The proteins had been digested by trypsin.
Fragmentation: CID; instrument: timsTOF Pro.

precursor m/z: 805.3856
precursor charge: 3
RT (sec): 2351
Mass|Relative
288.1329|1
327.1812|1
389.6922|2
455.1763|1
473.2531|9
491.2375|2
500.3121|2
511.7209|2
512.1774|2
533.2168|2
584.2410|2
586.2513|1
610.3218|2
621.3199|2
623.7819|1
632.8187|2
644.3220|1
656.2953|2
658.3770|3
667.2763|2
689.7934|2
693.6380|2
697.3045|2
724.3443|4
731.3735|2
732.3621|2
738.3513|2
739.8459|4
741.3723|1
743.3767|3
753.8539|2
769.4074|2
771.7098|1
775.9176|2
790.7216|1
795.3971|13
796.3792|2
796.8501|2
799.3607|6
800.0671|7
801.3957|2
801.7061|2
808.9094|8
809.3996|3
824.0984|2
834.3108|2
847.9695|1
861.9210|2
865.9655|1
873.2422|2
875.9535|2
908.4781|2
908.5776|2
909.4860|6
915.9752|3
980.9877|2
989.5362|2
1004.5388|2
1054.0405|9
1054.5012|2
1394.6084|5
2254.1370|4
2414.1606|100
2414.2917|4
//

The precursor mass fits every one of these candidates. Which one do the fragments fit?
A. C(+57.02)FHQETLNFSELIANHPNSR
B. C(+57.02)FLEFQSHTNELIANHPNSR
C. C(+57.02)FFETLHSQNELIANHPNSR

Option: C; peptide: C(+57.02)FFETLHSQNELIANHPNSR.

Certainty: confident, 99%
Peak assignments:
  389.6922 y7-17(2+)
  455.1763 b3
  473.2531 y4
  511.7209 b8(2+)
  610.3218 y5
  623.7819 b10-18(2+)
  632.8187 y11(2+)
  697.3045 b11(2+)
  724.3443 y6
  731.3735 y13-18(2+)
  753.8539 b12(2+)
  795.3971 y7
  801.3957 b13-18(2+)
  808.9094 y14(2+)
  908.4781 y8
  915.9752 y16(2+)
  1004.5388 y9-17
  1054.0405 y18(2+)
  2254.1370 y19
  2414.1606 parent